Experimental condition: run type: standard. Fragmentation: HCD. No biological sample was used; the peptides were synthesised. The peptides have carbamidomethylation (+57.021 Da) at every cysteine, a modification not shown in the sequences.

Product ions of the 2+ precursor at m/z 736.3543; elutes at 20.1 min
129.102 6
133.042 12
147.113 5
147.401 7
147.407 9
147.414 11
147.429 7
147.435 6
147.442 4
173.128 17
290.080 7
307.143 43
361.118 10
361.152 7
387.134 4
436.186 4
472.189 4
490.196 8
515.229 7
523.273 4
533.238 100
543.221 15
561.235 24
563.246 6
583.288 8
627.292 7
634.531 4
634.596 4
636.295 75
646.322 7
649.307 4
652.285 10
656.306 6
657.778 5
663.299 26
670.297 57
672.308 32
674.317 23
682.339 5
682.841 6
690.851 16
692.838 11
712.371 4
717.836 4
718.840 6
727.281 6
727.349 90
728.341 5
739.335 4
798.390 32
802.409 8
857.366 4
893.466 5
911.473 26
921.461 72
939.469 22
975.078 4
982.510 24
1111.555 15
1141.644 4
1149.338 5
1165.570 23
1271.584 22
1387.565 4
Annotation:
147.113: y1 +K
307.143: y2 +C
436.186: y3 +E
533.238: y4 +P
670.297: y5 +H
798.390: y6 +K
911.473: y7 +L
982.510: y8 +A
1111.555: y9 +E
1271.584: y10 +C
636.295: y10^2+
692.838: y11^2+ +L
361.152: b3 +SLC
490.196: b4 +E
561.235: b5 +A
674.317: b6 +L
802.409: b7 +K
939.469: b8 +H
1165.570: b10 +PE
583.288: b10^2+
663.299: b11^2+ +C
129.102: y1-H2O
515.229: y4-H2O
652.285: y5-H2O
893.466: y7-H2O
627.292: y10-H2O^2+
472.189: b4-H2O
543.221: b5-H2O
656.306: b6-H2O
921.461: b8-H2O
173.128: a2
646.322: a6
727.349: precursor-H2O^2+
290.080: int(CE)
361.118: int(CEA)
387.134: int(PEC)
133.042: C(cam) immonium
Potential peptides:
1. SLCEALKHPECK [0.99]
PTMs: only the fixed ones
Elemental formula: C61H102N18O20S2
Calculated mass: 1470.6959 Da
Precursor error: -1.3 ppm
Share of listed intensity explained: 82%
Cleavages seen: 11 of 11